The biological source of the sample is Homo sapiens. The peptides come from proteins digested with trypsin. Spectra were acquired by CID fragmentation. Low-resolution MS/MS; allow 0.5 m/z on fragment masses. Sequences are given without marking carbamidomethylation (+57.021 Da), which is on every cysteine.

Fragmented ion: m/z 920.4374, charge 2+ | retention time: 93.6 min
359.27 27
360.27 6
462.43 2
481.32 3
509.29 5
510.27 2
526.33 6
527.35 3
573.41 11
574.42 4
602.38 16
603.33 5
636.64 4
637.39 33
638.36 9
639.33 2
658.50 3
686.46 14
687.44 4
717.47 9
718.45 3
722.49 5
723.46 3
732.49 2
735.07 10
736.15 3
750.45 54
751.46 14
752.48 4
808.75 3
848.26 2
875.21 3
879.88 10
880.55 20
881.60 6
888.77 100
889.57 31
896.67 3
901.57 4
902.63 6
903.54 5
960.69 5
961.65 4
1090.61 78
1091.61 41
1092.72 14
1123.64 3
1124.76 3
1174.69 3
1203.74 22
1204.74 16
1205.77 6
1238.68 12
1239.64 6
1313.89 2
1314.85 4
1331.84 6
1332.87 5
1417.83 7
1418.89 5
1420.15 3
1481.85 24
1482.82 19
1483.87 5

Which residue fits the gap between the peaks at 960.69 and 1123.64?
Spacing 162.95 -> tyrosine (Y), residue mass 163.06.

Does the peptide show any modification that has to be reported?
Yes. Present: cyclisation to pyroglutamate on the N-terminus and oxidation on M3.

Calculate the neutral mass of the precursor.
1838.860 Da, which is the difference m/z − 1.00728 multiplied by 2.

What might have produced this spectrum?
1. [Gln->pyro-Glu]-QLM[Oxidation]HQLPIYDQDPSR, near certain, 99%

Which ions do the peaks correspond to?
y3 359.27; y5 602.38; y6 717.47; y7 880.55; y9 1090.61; y10 1203.74; y11 1331.84; y12^2+ 735.07; b4 509.29; b5 637.39; b6 750.45; b8 960.69; b9 1123.64; b10 1238.68; b12 1481.85; y11-H2O 1313.89; b6-H2O 732.49; a4 481.32; a6 722.49; y3 iso1 360.27; b4 iso1 510.27; y5 iso1 603.33; b5 iso1 638.36; y6 iso1 718.45; b6 iso1 751.46; y7 iso1 881.60; y9 iso1 1091.61; y10 iso1 1204.74; b10 iso1 1239.64; y11 iso1 1332.87; b12 iso1 1482.82

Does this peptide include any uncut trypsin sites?
Count: 0.

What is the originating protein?
LIM and cysteine-rich domains protein 1 (LMCD1, Q9NZU5), residues 156 to 170.